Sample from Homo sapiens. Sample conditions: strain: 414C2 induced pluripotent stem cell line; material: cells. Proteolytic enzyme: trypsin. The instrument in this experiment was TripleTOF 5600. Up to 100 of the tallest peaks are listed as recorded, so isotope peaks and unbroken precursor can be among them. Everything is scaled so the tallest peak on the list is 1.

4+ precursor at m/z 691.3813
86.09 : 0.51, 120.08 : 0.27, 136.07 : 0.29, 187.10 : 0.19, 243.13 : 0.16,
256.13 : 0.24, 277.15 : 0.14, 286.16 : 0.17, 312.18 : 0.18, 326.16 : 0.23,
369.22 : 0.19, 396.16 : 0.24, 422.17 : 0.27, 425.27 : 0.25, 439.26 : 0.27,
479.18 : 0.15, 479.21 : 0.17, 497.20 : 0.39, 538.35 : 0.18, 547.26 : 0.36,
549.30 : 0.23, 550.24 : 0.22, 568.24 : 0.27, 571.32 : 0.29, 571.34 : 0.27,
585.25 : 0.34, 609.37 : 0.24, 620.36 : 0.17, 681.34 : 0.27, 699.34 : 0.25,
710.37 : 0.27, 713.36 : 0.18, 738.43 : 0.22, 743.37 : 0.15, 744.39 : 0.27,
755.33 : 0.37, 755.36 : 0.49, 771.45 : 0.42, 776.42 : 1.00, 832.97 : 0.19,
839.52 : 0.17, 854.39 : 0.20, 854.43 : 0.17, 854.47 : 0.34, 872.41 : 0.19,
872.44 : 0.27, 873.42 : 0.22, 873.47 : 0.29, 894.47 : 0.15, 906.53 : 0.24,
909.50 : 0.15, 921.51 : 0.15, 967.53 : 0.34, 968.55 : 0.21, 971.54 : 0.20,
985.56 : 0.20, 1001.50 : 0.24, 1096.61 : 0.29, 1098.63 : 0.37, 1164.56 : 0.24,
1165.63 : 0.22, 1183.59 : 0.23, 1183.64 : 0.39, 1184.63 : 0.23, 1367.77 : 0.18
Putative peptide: MSSLQPVELLLPSALSEQTEALIHR
Estimated confidence: 90%
PTMs: none
Chemical formula: C121H204N32O39S
Theoretical neutral mass: 2761.4684 Da
Protein: DNA mismatch repair protein Msh3 (MSH3, P20585)
Order taken from the database: M1-Q5, P6-V7, P12-L15, S16-E17, Q18-T19, H24-R25
Peak assignments: y2 at 312.18; y3 at 425.27; y4 at 538.35; b5 at 547.26; y5 at 609.37; y6 at 738.43; b7 at 743.37; y14^2+ at 776.42; b8 at 872.41; y8 at 967.53; y10 at 1183.59